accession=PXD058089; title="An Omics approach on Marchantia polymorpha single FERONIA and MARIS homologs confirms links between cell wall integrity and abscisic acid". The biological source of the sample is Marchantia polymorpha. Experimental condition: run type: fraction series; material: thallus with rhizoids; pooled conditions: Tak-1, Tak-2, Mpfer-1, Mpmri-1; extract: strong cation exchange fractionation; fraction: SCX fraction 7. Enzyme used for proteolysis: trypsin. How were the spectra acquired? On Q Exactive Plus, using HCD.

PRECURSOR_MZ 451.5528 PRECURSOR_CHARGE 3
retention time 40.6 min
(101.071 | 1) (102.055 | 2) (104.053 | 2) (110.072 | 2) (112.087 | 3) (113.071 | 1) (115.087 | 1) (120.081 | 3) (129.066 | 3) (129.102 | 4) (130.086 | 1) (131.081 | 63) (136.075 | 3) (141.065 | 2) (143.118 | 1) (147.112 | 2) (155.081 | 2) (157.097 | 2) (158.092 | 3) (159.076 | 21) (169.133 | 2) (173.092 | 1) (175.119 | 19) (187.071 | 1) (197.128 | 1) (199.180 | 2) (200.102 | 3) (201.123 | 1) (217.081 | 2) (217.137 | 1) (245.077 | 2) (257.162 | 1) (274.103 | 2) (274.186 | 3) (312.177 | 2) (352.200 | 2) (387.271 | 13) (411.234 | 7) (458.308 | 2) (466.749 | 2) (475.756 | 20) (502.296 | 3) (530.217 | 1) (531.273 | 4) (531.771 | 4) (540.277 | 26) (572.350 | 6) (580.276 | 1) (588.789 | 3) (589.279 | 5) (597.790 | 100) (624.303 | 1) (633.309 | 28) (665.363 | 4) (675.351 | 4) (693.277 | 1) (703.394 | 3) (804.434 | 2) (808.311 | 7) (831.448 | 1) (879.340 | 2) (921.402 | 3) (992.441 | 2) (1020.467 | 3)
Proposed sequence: SADEERYDLVR 99%
Monoisotopic mass: 1351.6368 Da; Precursor error: -0.2 ppm; Bonds covered: 10 of 10; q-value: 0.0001; Neutral mass: 1351.637 Da; Order not fixed by the main ion series: none
Identified fragments:
- y_1, 175.119
- y_2, 274.186
- y_3, 387.271
- y_4, 502.296
- y_5, 665.363
- y_6^2, 411.234
- y_7^2, 475.756
- y_8^2, 540.277
- y_9^2, 597.790
- y_10^2, 633.309
- b_2, 159.076
- b_3, 274.103
- y_1-17, 158.092
- y_2-17, 257.162
- y_6-17, 804.434
- y_7-18^2, 466.749
- y_8-18^2, 531.273
- y_9-18^2, 588.789
- y_9-17^2, 589.279
- y_10-18^2, 624.303
- b_2-18, 141.065
- a_2, 131.081
- internal AD, 187.071
- internal DE-28, 217.081
- internal DE, 245.077
- internal DEER, 530.217
- immonium E, 102.055
- immonium R-17, 112.087
- immonium Y, 136.075
- y_8-18^2 iso1, 531.771